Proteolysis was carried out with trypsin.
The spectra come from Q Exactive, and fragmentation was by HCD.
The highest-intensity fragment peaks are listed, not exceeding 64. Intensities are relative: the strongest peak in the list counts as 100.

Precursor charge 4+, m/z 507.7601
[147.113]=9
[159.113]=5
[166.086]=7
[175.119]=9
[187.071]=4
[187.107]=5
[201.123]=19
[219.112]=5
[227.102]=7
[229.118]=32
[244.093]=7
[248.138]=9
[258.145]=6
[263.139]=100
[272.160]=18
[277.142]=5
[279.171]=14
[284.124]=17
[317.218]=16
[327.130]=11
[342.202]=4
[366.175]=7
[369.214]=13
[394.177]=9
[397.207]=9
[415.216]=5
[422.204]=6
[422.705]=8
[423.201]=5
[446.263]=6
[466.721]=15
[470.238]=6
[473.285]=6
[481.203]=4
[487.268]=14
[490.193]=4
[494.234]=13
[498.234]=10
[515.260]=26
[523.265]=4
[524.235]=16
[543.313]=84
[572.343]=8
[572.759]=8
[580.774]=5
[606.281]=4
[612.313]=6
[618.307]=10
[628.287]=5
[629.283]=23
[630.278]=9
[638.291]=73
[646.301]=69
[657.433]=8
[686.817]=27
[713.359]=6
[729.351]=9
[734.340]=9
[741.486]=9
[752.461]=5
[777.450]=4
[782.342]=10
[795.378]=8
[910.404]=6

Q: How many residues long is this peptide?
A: Peptide length = 19 residues.

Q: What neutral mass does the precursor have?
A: With 1.00728 as the proton mass, (m/z − 1.00728) × 4 = 2027.011 Da.

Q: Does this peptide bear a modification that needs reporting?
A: No, none.

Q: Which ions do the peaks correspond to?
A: 147.113 y1, 317.218 y3, 159.113 y3(2+), 446.263 y4, 543.313 y5, 272.160 y5(2+), 229.118 b2, 366.175 b3, 423.201 b4, 494.234 b5, 795.378 b8, 466.721 b9(2+), 523.265 b10(2+), 580.774 b11(2+), 638.291 b12(2+), 686.817 b13(2+), 629.283 b12-H2O(2+), 201.123 a2, 187.071 int. EG, 227.102 int. PE, 284.124 int. PEG, 397.207 int. LPEG, 481.203 int. HLDD

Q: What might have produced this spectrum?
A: LDHGAPGFHLDDPLPEGLK, probability 99%

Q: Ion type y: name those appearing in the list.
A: y1, y3, y4 and y5.

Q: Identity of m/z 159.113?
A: Peak m/z 159.113 -> y3(2+): the last 3 residues (GLK), charge 2+.

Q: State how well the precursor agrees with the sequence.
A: The calculated value is m/z 507.7601, and the resulting error is 0.0 ppm.

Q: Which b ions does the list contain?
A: b2, b3, b4, b5, b8, b9, b10, b11, b12 and b13.